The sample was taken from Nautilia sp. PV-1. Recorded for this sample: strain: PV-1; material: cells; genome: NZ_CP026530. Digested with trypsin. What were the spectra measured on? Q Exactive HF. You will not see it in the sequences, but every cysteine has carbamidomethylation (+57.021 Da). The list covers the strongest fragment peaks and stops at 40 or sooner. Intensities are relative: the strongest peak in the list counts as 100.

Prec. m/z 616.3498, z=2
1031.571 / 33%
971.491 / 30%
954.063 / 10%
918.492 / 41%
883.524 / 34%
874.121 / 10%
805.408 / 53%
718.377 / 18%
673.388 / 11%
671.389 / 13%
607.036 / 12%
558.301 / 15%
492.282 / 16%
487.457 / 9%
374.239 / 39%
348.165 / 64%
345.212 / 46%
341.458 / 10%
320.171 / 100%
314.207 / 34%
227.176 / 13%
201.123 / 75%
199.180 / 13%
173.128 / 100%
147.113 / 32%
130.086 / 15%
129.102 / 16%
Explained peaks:
  129.102 y1-H2O
  130.086 y1-NH3
  147.113 y1
  173.128 a2
  199.180 internal II-CO
  201.123 b2
  227.176 internal II
  314.207 b3
  345.212 y3
  492.282 y4
  718.377 y6
  805.408 y7
  918.492 y8
  1031.571 y9
Sequences that fit:
* TVIISPEFPTK	very strong, 99%
Chemical formula: C58H94N12O17
Calculated mass: 1230.6860 Da
Source protein: Zinc ABC transporter, zinc-binding protein (NAMH_1771, B9L6Z9)
Protein positions: 222-232
Measured neutral mass: 1230.685 Da